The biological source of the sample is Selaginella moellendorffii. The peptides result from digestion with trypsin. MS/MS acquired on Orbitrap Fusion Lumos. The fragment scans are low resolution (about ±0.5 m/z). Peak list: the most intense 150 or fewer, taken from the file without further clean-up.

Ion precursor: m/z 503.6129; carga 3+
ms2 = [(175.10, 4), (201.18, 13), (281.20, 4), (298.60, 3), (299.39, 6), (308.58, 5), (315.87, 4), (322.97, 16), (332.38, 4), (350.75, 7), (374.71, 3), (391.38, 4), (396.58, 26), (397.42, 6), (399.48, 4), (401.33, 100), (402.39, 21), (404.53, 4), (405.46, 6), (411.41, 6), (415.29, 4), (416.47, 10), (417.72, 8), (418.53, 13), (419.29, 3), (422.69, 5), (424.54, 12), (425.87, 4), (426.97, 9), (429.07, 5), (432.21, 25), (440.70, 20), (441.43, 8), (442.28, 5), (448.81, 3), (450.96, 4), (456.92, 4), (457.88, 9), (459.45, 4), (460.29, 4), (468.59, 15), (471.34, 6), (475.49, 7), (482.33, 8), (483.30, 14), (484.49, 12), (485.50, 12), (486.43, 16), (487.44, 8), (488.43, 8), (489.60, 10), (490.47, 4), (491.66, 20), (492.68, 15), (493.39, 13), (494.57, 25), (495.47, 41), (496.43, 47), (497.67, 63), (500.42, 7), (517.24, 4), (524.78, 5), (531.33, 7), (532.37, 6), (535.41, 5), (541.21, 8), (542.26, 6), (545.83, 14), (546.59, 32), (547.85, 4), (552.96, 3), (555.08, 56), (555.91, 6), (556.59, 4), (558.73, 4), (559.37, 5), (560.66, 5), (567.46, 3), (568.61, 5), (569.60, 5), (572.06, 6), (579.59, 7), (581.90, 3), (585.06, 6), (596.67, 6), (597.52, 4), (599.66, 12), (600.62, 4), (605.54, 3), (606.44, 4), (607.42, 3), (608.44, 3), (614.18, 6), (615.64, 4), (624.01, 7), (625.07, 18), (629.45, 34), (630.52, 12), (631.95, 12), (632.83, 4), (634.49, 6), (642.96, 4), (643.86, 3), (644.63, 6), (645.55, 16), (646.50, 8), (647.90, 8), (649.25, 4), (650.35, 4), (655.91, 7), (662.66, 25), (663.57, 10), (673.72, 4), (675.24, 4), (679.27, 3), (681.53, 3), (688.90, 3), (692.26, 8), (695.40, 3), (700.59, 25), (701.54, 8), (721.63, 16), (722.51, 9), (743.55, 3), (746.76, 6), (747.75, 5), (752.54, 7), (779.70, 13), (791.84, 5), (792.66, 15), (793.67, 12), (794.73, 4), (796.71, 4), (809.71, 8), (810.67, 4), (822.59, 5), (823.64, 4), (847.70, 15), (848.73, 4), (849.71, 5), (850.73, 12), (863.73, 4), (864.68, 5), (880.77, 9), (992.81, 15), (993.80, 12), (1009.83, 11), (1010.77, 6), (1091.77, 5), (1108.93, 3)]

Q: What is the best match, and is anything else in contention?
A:
1) QLVHALFAEVPER	near certain

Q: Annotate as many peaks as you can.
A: 401.33 (y3) | 500.42 (y4) | 629.45 (y5) | 700.59 (y6) | 847.70 (y7) | 424.54 (y7++) | 662.66 (b6) | 809.71 (b7) | 880.77 (b8) | 1009.83 (b9) | 1108.93 (b10) | 555.08 (b10++) | 322.97 (b6-H2O++) | 396.58 (b7-H2O++) | 496.43 (b9-H2O++) | 497.67 (p-H2O+++) | 402.39 (y3 iso1) | 630.52 (y5 iso1) | 663.57 (b6 iso1) | 701.54 (y6 iso1) | 810.67 (b7 iso1) | 848.73 (y7 iso1) | 1010.77 (b9 iso1)